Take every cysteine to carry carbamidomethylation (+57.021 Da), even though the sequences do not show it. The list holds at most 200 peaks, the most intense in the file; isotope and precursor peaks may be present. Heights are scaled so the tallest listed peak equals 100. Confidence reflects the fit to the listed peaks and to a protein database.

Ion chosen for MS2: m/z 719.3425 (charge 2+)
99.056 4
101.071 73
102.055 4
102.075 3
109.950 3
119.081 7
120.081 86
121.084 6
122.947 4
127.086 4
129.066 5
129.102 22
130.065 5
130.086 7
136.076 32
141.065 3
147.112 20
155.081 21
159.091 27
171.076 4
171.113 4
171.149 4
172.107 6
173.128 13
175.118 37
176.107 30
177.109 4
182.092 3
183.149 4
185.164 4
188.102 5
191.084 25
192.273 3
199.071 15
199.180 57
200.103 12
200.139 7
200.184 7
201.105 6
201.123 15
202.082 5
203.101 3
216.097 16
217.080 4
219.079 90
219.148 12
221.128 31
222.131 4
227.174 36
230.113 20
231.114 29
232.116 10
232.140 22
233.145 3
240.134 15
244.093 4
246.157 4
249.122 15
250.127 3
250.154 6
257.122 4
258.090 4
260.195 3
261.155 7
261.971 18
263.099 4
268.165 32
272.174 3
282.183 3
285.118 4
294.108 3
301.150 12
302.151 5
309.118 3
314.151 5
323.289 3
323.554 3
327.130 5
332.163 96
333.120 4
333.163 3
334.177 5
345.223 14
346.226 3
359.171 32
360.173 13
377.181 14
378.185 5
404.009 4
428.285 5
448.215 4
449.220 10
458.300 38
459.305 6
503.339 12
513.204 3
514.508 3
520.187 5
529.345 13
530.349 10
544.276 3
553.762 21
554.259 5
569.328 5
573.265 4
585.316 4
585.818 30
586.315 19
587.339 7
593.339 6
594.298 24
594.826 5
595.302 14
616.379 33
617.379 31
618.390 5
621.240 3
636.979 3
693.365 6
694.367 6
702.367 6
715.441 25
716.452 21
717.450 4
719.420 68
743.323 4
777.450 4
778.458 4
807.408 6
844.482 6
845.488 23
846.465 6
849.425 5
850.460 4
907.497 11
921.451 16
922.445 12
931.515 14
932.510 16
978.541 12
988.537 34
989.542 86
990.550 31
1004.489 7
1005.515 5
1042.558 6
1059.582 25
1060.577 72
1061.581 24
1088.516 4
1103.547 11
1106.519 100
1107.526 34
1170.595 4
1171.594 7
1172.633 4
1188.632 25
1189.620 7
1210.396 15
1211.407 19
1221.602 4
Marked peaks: 102.055 (immonium E); 120.081 (immonium F); 121.084 (immonium F 13C); 129.102 (y1-H2O); 130.086 (y1-NH3); 147.112 (y1); 155.081 (b2-CH4SO); 191.084 (a2); 219.079 (b2); 260.195 (y2); 268.165 (b3-CH4SO); 282.183 (int ALP); 314.151 (b3-H2O); 332.163 (b3); 333.163 (b3 13C); 458.300 (y4); 459.305 (y4 13C); 520.187 (int PCFD); 553.762 (y9++); 554.259 (y9++ 13C); 569.328 (y5-H2O); 587.339 (y5); 702.367 (y6); 849.425 (y7); 1088.516 (y9-H2O); 1106.519 (y9); 1107.526 (y9 13C)
Top hit: M[Oxidation]ALPCFDEPTLK
Posterior probability: 99%
Molecular formula: C63H100N14O20S2; Monoisotopic mass: 1436.6680 Da; Mass error: +1.7 ppm; Intensity explained: 28%; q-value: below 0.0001; Protein match: Aminopeptidase (TRIADDRAFT_36517, B3S7T8); Protein positions: 140-151; Order taken from the database: M1-A2, P4-C5, P9-T10

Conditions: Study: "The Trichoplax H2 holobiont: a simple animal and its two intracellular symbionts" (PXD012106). Sample species: Trichoplax sp. H2. Recorded for this sample: material: whole animals. Cleaved with trypsin. Acquisition details: instrument Q Exactive, fragmentation HCD.